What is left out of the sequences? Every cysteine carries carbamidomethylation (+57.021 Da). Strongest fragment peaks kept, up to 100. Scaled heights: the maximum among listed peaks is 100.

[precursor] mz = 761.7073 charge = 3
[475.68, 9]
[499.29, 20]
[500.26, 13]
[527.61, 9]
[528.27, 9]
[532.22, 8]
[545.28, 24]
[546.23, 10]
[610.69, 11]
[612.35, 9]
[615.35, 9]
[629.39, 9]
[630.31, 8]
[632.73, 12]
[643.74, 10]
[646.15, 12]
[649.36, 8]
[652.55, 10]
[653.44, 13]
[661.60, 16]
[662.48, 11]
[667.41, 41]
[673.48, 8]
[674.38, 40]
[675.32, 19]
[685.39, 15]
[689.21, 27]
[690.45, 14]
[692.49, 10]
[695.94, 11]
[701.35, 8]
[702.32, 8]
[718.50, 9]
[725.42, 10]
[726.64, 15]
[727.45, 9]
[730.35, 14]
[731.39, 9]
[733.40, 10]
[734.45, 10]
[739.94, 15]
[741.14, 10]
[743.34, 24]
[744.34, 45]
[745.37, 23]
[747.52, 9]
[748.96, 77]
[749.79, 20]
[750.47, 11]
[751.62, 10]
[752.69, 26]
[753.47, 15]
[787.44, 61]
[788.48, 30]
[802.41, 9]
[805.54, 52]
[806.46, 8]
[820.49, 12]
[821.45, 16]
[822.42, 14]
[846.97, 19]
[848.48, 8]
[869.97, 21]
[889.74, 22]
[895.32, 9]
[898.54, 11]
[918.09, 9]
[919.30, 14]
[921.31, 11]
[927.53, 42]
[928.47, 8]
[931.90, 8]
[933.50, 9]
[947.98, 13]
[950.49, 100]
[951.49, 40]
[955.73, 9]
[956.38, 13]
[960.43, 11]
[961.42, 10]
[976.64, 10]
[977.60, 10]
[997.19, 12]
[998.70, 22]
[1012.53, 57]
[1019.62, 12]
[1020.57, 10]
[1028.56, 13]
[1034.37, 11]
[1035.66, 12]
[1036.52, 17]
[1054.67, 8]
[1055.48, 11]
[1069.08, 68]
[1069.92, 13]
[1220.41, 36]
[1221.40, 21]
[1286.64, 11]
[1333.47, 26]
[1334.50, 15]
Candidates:
- IVNDDQSFDADIYIEDGIIK - 99%
Elemental formula: C101H155N23O37
Share of listed intensity explained: 49%
Backbone bonds with an ion: 10 of 19
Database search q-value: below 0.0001
Explained peaks: y(5)-NH3 528.27, y(5) 545.28, y(5) M+1 546.23, b(11)++ 610.69, b(12)++ 667.41, y(6) 674.38, y(6) M+1 675.32, a(7) 744.34, b(13)++ 748.96, y(7) 787.44, y(7) M+1 788.48, b(14)++ 805.54, b(15)++ 869.97, b(8) 919.30, b(16)++ 927.53, y(8)-NH3 933.50, y(8) 950.49, y(8) M+1 951.49, b(18)++ 1012.53, b(9) 1034.37, b(19)++ 1069.08, b(11) 1220.41, b(11) M+1 1221.40, b(12) 1333.47, b(12) M+1 1334.50

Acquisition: The biological source of the sample is Magallana gigas. The sample: material: gill mitochondria; extract: phosphoprotein-enriched mitochondrial proteins. The protein sample was treated with trypsin for digestion. Fragments were measured at unit resolution, so match them within 0.5 m/z.